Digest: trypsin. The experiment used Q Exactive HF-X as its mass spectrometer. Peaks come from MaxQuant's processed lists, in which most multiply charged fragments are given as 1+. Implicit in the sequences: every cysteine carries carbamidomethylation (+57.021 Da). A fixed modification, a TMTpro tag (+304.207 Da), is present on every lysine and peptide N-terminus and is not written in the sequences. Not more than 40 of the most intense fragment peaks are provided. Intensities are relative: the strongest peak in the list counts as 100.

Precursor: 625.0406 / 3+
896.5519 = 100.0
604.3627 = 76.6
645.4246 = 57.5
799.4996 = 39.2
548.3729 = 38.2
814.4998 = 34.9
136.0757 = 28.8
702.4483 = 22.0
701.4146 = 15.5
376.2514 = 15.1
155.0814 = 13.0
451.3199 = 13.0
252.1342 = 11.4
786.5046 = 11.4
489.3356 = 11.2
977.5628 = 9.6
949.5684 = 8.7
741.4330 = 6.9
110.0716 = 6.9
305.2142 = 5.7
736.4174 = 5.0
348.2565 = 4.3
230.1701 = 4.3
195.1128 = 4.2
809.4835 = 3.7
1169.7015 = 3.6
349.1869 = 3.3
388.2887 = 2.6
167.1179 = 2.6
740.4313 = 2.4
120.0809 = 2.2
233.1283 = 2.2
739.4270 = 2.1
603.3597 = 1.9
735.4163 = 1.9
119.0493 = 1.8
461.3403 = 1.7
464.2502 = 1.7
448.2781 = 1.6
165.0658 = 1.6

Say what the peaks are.
451.32 (y1 +K) | 548.37 (y2 +P) | 645.42 (y3 +P) | 702.45 (y4 +G) | 799.50 (y5 +P) | 896.55 (y6 +P) | 376.25 (b1 +A) | 489.34 (b2 +L) | 604.36 (b3 +D) | 701.41 (b4 +P) | 814.50 (b5 +L) | 977.56 (b6 +Y) | 740.43 (y11-H2O^2+) | 348.26 (a1) | 461.34 (a2) | 786.50 (a5) | 949.57 (a6) | 155.08 (int(PG)) | 167.12 (int(PP-CO)) | 195.11 (int(PP)) | 252.13 (int(PPG)) | 349.19 (int(PPGP)) | 136.08 (Imm-Y) | 305.21 (intact tag)

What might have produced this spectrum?
ALDPLYPPGPPK
Confidence: 0.99
Could also be: nothing close

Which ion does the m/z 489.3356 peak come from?
Peak at m/z 489.3356, assigned b2: the first 2 residues (AL), charge 1+.

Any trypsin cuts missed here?
No site was missed.